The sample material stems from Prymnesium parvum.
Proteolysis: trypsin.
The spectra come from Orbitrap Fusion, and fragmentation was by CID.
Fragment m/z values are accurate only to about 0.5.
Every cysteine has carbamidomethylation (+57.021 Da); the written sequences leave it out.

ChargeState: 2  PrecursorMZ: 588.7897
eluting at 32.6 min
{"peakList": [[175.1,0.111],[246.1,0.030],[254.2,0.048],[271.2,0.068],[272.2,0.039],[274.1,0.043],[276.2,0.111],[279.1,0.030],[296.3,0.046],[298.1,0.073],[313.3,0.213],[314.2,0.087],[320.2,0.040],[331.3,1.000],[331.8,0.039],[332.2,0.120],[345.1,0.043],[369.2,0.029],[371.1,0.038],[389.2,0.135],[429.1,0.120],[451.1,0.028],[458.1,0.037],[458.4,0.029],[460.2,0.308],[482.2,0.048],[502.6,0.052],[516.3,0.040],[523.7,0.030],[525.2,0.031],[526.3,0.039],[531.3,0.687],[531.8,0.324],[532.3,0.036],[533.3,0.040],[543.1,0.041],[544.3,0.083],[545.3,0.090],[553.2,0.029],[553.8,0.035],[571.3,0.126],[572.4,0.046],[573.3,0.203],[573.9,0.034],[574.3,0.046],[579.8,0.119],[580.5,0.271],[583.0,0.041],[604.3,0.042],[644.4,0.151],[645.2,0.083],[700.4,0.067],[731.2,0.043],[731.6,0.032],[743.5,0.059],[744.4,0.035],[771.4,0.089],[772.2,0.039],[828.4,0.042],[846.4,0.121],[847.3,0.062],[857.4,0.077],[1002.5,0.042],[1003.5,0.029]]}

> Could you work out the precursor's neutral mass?
1175.565 Da [(m/z − 1.00728) × 2].

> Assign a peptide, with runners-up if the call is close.
DCIAIASDRR - 0.99

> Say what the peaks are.
ion	m/z
y1	175.1
y2	331.3
y4	533.3
y5	604.3
y9^2	531.3
b2	276.2
b3	389.2
b4	460.2
b5	573.3
b6	644.4
b8	846.4
b9	1002.5
y2-H2O	313.3
y4-NH3	516.3
y6-NH3	700.4
y7-NH3	771.4
b3-H2O	371.1
b8-H2O	828.4
a5	545.3
parent-H2O^2	579.8
b6 isotope	645.2
y7-NH3 isotope	772.2
b8 isotope	847.3
b9 isotope	1003.5

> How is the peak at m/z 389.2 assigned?
Peak m/z 389.2 -> b3: the first 3 residues (DCI), charge 1+.

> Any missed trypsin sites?
1 in total, after R9.

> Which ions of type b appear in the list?
b2, b3, b4, b5, b6, b8 and b9.